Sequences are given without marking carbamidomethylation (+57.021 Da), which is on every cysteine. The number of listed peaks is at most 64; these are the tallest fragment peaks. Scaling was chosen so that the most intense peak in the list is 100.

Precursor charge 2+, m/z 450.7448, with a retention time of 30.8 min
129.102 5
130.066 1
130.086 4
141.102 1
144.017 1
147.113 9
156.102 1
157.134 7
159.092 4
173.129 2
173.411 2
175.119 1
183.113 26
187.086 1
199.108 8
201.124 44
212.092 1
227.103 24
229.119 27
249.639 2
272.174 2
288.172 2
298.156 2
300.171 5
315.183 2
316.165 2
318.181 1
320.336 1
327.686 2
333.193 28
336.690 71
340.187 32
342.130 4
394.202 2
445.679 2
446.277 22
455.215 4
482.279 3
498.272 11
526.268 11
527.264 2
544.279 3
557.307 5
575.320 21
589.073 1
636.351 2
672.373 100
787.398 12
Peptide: LDPELWK 99%
Precursor error: -0.2 ppm
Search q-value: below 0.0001
Protein match: D-amino acid dehydrogenase small subunit (dadA, A0A0D8FRL8)
Position in protein: 82-88
Neutral mass: 899.475 Da
Residues the ladder does not order: none
Fragment assignments: 129.102: y1-H2O; 130.086: y1-NH3; 147.113: y1; 159.092: Imm-W; 199.108: int. PE-CO; 201.124: a2; 227.103: int. PE; 229.119: b2; 272.174: int. LW-CO; 300.171: int. LW; 315.183: y2-H2O; 316.165: y2-NH3; 327.686: y5-H2O++; 333.193: y2; 336.690: y5++; 340.187: int. PEL; 342.130: int. DPE; 394.202: y6++; 446.277: y3; 455.215: b4; 526.268: int. PELW; 557.307: y4-H2O; 575.320: y4; 672.373: y5; 787.398: y6

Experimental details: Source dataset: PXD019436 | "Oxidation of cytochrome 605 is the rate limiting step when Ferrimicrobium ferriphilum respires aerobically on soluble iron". Biological source: Ferrimicrobium acidiphilum DSM 19497. Recorded for this sample: strain: DSM 19497; material: cells. Protein digestion was performed with trypsin. MS instrument: Orbitrap Fusion | fragmentation: HCD.